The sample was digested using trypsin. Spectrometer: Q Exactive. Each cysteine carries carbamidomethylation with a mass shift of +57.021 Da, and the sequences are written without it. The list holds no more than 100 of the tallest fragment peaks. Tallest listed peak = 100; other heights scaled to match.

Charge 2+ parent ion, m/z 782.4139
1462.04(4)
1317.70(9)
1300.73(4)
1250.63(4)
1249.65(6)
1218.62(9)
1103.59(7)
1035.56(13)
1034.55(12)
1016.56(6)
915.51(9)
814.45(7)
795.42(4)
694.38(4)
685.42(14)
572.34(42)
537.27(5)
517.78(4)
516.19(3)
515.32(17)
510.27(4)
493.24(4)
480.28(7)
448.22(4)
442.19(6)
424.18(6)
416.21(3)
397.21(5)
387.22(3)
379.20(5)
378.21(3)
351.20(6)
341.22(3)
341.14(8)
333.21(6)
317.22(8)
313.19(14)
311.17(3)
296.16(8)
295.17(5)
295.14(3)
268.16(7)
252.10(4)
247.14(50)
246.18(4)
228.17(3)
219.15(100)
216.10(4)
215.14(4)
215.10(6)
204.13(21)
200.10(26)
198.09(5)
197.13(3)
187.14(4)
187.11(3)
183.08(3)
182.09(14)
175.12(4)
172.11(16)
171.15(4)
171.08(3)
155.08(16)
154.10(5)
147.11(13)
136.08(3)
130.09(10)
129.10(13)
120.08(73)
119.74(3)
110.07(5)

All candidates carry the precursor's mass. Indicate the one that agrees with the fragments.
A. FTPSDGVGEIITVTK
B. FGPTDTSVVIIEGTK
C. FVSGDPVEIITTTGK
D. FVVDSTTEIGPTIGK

Answer D: FVVDSTTEIGPTIGK. Matched b and y ions by option: 1 for A, 1 for B, 4 for C and 12 for D.

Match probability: 0.99
Assigned peaks:
ion	m/z
a2	219.15
F immonium	120.08
b2	247.14
y6	572.34
y2	204.13
y5	515.32
internal-GP	155.08
y7	685.42
y1	147.11
y1-H2O	129.10
y1-NH3	130.09
y9	915.51
y13	1317.70
y12	1218.62
y3	317.22
y11	1103.59
internal-IGP	268.16
y10	1016.56
internal-VD	215.10
internal-EIGP	397.21
internal-TI-CO	187.14
internal-TI	215.14
y2-NH3	187.11
internal-TI-H2O	197.13